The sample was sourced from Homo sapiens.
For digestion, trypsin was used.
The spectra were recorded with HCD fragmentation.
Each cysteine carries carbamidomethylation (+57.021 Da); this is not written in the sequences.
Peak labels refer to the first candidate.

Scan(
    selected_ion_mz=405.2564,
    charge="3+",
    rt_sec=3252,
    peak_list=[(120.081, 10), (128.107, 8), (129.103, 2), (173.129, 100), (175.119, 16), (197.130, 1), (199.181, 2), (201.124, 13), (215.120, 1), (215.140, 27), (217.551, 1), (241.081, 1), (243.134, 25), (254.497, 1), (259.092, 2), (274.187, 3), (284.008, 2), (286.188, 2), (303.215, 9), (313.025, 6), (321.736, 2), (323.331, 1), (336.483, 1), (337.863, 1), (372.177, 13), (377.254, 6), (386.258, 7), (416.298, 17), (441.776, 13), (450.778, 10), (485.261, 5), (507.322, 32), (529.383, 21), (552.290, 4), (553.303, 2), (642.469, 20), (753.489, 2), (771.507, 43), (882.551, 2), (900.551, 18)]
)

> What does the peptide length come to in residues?
10 residues in total.

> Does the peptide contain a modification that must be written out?
The answer is no.

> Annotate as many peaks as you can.
a2 173.129
y6 771.507
y8++ 507.322
internal LE-CO 215.140
internal LE 243.134
y4 529.383
y5 642.469
y7 900.551
y3 416.298
y1 175.119
b2 201.124
y7-H2O++ 441.776
internal LEE 372.177
y7++ 450.778
y2 303.215
y6++ 386.258
y6-H2O++ 377.254
internal ILEE 485.261
internal EE 259.092
y5++ 321.736
y2-NH3 286.188
internal EE-H2O 241.081

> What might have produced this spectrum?
SILEELLLKR (99%)